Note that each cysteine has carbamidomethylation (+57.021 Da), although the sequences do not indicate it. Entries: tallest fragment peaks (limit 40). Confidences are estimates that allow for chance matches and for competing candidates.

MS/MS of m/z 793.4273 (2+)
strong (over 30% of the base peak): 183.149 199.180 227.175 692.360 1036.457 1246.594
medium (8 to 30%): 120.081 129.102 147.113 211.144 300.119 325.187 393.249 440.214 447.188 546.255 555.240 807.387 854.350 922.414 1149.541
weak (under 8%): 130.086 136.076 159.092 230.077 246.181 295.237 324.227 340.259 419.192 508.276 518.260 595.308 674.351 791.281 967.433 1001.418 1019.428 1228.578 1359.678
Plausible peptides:
  ILLPLNDDPSDFVK (99%)
Modifications: none
Chemical formula: C73H116N16O23
Calculated mass: 1584.8399 Da
Mass error: +0.1 ppm
Bonds covered: 12 of 13
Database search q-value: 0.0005
Measured neutral mass: 1584.840 Da
Termini: one end was not made by the enzyme
Order not shown by the fragments: none
Ion assignments:
120.08 immonium F
129.10 y1-H2O
130.09 y1-NH3
147.11 y1
183.15 int(LP-CO)
199.18 a2
211.14 int(LP)
227.18 b2
230.08 int(ND)
246.18 y2
300.12 int(DPS)
324.23 int(LLP)
325.19 int(PLN)
340.26 b3
393.25 y3
440.21 int(PLND)
447.19 int(PSDF)
508.28 y4
546.26 int(PSDFV)
555.24 int(PLNDD)
595.31 y5
674.35 y6-H2O
692.36 y6
807.39 y7
922.41 y8
1019.43 y9-NH3
1036.46 y9
1149.54 y10
1228.58 y11-H2O
1246.59 y11
1359.68 y12

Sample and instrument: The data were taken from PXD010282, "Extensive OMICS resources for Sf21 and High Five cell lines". Species listed for the study: Spodoptera frugiperda and Trichoplusia ni. Sample conditions: strain: Sf21; material: cells; extract: tryptic peptides, high pH reversed-phase prefractionated; method: MaxQuant Andromeda peak list, HCD FTMS. Proteolysis: trypsin. Fragment peaks have been charge-reduced to 1+ wherever their charge could be determined.